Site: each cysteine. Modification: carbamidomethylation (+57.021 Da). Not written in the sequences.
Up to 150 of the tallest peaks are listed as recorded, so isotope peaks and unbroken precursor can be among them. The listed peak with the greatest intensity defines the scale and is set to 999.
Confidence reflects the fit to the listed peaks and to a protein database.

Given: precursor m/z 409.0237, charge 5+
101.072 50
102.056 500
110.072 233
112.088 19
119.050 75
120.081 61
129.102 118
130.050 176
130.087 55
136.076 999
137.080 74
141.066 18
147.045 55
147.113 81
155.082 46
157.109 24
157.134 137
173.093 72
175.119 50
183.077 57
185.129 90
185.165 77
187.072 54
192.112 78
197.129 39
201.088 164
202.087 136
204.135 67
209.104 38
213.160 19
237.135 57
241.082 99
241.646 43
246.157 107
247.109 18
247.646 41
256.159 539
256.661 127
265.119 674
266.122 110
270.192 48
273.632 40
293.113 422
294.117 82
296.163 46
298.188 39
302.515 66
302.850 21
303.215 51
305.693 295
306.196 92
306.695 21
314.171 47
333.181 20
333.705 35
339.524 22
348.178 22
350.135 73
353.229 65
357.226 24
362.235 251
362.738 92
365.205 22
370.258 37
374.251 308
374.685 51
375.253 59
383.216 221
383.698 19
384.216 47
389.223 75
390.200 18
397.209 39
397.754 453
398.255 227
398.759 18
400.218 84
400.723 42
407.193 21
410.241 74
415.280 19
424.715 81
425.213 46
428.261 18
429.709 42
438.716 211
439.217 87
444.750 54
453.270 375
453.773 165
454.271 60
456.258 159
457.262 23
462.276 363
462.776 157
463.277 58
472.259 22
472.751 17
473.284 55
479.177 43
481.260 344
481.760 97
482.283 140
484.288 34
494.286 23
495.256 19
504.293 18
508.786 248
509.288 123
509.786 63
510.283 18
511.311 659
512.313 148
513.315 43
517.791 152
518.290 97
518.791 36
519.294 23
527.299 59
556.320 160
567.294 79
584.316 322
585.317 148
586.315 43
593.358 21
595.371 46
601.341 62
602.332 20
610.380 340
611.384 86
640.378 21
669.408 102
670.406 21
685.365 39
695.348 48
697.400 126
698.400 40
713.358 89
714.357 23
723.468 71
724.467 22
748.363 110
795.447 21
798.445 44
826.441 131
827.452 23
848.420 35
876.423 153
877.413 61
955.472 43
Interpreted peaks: 101.072: imm. Q, 102.056: imm. E, 110.072: imm. H, 112.088: imm. R-NH3, 129.102: y1-H2O+, 130.087: y1-NH3+, 136.076: imm. Y, 137.080: imm. Y M+1, 147.113: y1+, 157.134: internal AL-CO, 173.093: internal EA-CO, 183.077: internal EA-H2O, 185.129: internal AL, 185.165: internal LV-CO, 187.072: internal EG, 201.088: internal EA, 209.104: internal HA, 213.160: internal LV, 237.135: internal VH, 247.646: y4-NH3++, 256.159: y4++, 256.661: y4++ M+1, 265.119: a2+, 266.122: a2+ M+1, 270.192: internal IR, 293.113: b2+, 294.117: b2+ M+1, 296.163: internal EAL-H2O, 303.215: y2+, 305.693: y5++, 306.196: y5++ M+1, 306.695: y5++ M+2, 314.171: internal EAL, 350.135: b3+, 357.226: y3-NH3+, 362.235: y6++, 362.738: y6++ M+1, 365.205: internal HAR, 374.251: y3+, 374.685: b6++, 375.253: y3+ M+1, 397.754: y7++, 398.255: y7++ M+1, 398.759: y7++ M+2, 429.709: b7-H2O++, 438.716: b7++, 439.217: b7++ M+1, 453.270: y8-H2O++, 453.773: y8-H2O++ M+1, 454.271: y8-H2O++ M+2, 456.258: internal GEIR, 457.262: internal GEIR M+1, 462.276: y8++, 462.776: y8++ M+1, 463.277: y8++ M+2, 479.177: b4+, 494.286: y4-NH3+, 495.256: b8++, 511.311: y4+, 512.313: y4+ M+1, 513.315: y4+ M+2, 517.791: y9-H2O++, 518.290: y9-H2O++ M+1, 518.791: y9-H2O++ M+2, 519.294: y9-H2O++ M+3, 593.358: y5-NH3+, 610.380: y5+, 611.384: y5+ M+1, 723.468: y6+, 724.467: y6+ M+1, 748.363: b6+, 876.423: b7+
Best hit: YEGEIRQLEEALVHARK
Estimated probability: 99%
Not ruled out: none close
Modifications: none
Precursor error: +3.4 ppm
Explained intensity: 67%
Bonds covered: 14 of 16
Residues the ladder does not order: Y1-E2, I5-R6

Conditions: This one is from Homo sapiens. The sample: method: Q Exactive, LC-MS/MS. The sample was digested using trypsin. Fragmentation | HCD.